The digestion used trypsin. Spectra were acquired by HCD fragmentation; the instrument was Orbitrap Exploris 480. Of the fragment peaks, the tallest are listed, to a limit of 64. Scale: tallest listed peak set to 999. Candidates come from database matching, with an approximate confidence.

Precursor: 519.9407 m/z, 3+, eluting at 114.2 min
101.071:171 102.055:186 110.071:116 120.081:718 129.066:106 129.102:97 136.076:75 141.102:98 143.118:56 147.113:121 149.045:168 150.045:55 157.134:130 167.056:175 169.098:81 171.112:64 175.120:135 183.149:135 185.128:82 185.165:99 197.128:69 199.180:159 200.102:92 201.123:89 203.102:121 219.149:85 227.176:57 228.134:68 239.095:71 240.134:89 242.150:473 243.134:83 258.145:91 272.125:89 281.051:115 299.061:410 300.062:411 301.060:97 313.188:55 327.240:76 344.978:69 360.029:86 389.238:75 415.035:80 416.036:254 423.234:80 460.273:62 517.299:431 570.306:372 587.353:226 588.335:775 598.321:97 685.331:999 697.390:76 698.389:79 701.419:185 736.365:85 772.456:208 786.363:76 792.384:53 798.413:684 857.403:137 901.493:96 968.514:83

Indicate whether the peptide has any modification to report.
No, none.

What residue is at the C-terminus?
The residue is lysine (K).

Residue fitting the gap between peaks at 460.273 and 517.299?
The spacing comes out at 57.026. That corresponds to glycine (G), residue mass 57.021.

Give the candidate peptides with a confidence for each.
GDVQGSIEAIAGALEK, probability 99%

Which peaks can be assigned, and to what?
y6+ at 588.335 | y5+ at 517.299 | y8+ at 772.456 | immonium E at 102.055 | y7+ at 701.419 | immonium Q at 101.071 | b9+ at 857.403 | y1+ at 147.113 | y1-H2O+ at 129.102 | y9+ at 901.493 | internal AGA at 200.102 | y2-H2O+ at 258.145 | b3+ at 272.125 | b8+ at 786.363 | y3+ at 389.238 | y4+ at 460.273 | internal AIAG at 313.188
Another precursor seems to contribute: AGLLDFTFR, 2+, precursor 520.28. Ions: b2+ at 129.066 | y1+ at 175.120 | b3+ at 242.150 | y3+ at 423.234 | y4+ at 570.306 | y5+ at 685.331 | y6+ at 798.413 | y8+ at 968.514